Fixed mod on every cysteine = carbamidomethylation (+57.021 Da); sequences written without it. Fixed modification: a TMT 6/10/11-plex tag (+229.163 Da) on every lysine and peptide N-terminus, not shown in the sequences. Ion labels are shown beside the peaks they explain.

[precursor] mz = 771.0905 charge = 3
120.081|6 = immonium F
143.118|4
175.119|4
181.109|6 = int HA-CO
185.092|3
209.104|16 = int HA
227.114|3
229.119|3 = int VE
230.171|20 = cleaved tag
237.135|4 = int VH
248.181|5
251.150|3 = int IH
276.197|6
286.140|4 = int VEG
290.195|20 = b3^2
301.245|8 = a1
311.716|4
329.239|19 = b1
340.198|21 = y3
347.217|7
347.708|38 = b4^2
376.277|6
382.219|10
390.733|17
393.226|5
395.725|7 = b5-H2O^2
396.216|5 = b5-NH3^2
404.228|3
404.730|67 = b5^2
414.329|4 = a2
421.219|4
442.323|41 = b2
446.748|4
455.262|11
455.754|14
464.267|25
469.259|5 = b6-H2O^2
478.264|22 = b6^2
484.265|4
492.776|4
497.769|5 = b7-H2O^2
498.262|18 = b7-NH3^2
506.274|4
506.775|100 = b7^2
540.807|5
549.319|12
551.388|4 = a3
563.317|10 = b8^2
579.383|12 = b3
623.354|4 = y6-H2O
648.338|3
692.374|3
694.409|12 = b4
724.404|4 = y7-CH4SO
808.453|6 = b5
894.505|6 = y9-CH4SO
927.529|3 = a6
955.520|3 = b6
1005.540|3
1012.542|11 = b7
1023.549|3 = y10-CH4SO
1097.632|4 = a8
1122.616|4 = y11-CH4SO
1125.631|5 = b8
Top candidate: VIHDNFGIVEGLM[Oxidation]TTVHAI
Confidence: 0.90
Elemental formula: C101[13C]4H168N25[15N]O30S
Precursor mass error: +10.9 ppm
Explained intensity: 76%
Cleavages seen: 9 of 18
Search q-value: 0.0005
Taxon: Homo sapiens
Neutral mass: 2310.250 Da
Termini: one end was not made by the enzyme
Order not fixed by the main ion series: V9-V16, H17-I19

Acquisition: Biological source: Homo sapiens. Conditions of this sample: material: lung tissue; clinical group: never-smoker lung adenocarcinoma without EGFR or ALK alteration; extract: tryptic peptides, high-pH reversed-phase fraction, global proteome; fraction: 8. Protein cleavage by trypsin. The peptide ions were fragmented by HCD; the mass spectrometer was Q Exactive.